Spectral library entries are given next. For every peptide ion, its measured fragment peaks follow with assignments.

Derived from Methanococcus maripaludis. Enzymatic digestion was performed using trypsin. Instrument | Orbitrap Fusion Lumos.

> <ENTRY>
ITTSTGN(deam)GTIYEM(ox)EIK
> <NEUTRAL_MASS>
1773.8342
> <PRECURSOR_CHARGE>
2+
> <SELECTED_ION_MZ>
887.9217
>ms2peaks
142.121 | 124
147.112 | 184 y1
161.091 | 153 int(TS-CO)
171.075 | 196 int(TS-H2O)
185.091 | 181
187.143 | 399 a2
189.086 | 114 int(TS)
197.127 | 518 b2-H2O
215.138 | 389 b2
254.112 | 132
260.196 | 193 y2
272.123 | 207
280.164 | 104
298.175 | 571 b3-H2O
385.207 | 156 b4-H2O
468.244 | 110
472.275 | 198 y4-CH4SO
486.255 | 155 b5-H2O
536.272 | 218 y4
569.189 | 112 int(YEM(ox)E)
601.318 | 141 y5-CH4SO
665.315 | 326 y5
677.814 | 109 y12-H2O^2
764.380 | 326 y6-CH4SO
828.379 | 654 y6
869.910 | 116
941.463 | 315 y7
1035.533 | 278 y9-CH4SO
1042.511 | 210 y8
1099.528 | 440 y9
1150.556 | 228 y10-CH4SO
1207.580 | 501 y11-CH4SO
1214.556 | 472 y10
1271.576 | 1000 y11
1308.626 | 181 y12-CH4SO
1372.623 | 355 y12
1395.662 | 148 y13-CH4SO
1459.660 | 264 y13
1496.722 | 104
1560.701 | 174 y14
$$$$
How sure: very high